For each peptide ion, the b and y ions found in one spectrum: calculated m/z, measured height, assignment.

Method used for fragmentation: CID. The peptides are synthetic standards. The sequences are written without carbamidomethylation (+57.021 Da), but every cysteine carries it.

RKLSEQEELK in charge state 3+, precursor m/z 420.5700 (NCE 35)
500.757: I = 100 = b8^2; 260.197: I = 82 = y2; 557.299: I = 31 = b9^2; 398.287: I = 30 = b3
518.282: I = 19 = y4; 147.113: I = 18 = y1; 371.714: I = 15 = b6^2; 285.203: I = 13 = b2
646.341: I = 12 = y5; 436.235: I = 11 = b7^2; 307.685: I = 9 = b5^2; 389.239: I = 9 = y3
243.163: I = 8 = b4^2; 485.319: I = 8 = b4; 614.362: I = 8 = b5; 388.195: I = 7 = y6^2
259.645: I = 5 = y4^2; 742.421: I = 4 = b6; 488.253: I = 3 = y8^2; 775.383: I = 3 = y6
323.674: I = 2 = y5^2; 862.415: I = 2 = y7; 871.463: I = 2 = b7; 1000.506: I = 2 = b8
195.123: I = 1 = y3^2; 199.647: I = 1 = b3^2; 552.301: I = 1 = y9^2

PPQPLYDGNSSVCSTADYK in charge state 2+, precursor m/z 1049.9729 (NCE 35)
1288.547: I = 100 = y12; 811.398: I = 98 = b7; 1789.770: I = 98 = b17; 1776.775: I = 51 = y16
943.419: I = 35 = y8; 1255.595: I = 34 = b12; 844.351: I = 33 = y7; 1403.574: I = 25 = y13
310.176: I = 20 = y2; 696.372: I = 18 = b6; 1415.626: I = 15 = b13; 1117.483: I = 14 = y10
1566.638: I = 14 = y14; 1030.451: I = 12 = y9; 684.320: I = 11 = y6; 982.463: I = 11 = b9
1001.447: I = 11 = y18^2; 888.891: I = 10 = y16^2; 533.308: I = 9 = b5; 323.171: I = 8 = b3
425.203: I = 8 = y3; 496.240: I = 7 = y4; 1674.743: I = 7 = b16; 597.288: I = 6 = y5
1069.495: I = 5 = b10; 1156.527: I = 5 = b11; 702.291: I = 4 = y13^2; 952.920: I = 4 = y17^2
1231.526: I = 4 = y11; 1502.658: I = 4 = b14; 1952.833: I = 4 = b18; 1679.722: I = 3 = y15
420.224: I = 2 = b4; 840.365: I = 2 = y15^2; 868.420: I = 2 = b8; 1603.706: I = 2 = b15
1904.833: I = 2 = y17; 644.777: I = 1 = y12^2

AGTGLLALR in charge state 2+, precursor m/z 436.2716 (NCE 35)
472.324: I = 100 = y4; 359.240: I = 75 = y3; 372.242: I = 50 = y7^2; 288.203: I = 38 = y2
400.219: I = 38 = b5; 513.303: I = 25 = b6; 585.408: I = 25 = y5; 642.430: I = 25 = y6
175.119: I = 12 = y1; 584.340: I = 12 = b7

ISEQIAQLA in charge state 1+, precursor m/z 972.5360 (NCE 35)
883.488: I = 100 = b8; 770.404: I = 38 = b7; 642.346: I = 10 = b6; 571.309: I = 7 = b5
772.420: I = 5 = y7; 458.225: I = 2 = b4; 515.319: I = 2 = y5; 643.377: I = 2 = y6
859.452: I = 1 = y8

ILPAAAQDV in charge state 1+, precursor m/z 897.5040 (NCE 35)
671.336: I = 100 = y7; 780.425: I = 34 = b8; 665.398: I = 22 = b7; 537.340: I = 13 = b6
466.302: I = 5 = b5; 503.246: I = 4 = y5; 784.420: I = 2 = y8; 432.209: I = 1 = y4

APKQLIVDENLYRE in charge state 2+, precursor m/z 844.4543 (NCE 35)
760.409: I = 100 = y12^2; 1150.574: I = 41 = y9; 808.936: I = 30 = y13^2; 1263.658: I = 27 = y10
1391.717: I = 17 = y11; 580.309: I = 15 = y4; 770.928: I = 12 = b13^2; 538.335: I = 10 = b5
694.352: I = 9 = y5; 1108.600: I = 9 = b10; 750.487: I = 7 = b7; 425.251: I = 6 = b4
696.362: I = 5 = y11^2; 1519.812: I = 5 = y12; 467.225: I = 4 = y3; 297.192: I = 3 = b3
651.419: I = 3 = b6; 575.791: I = 2 = y9^2; 823.394: I = 2 = y6; 1037.490: I = 2 = y8
865.514: I = 1 = b8; 938.421: I = 1 = y7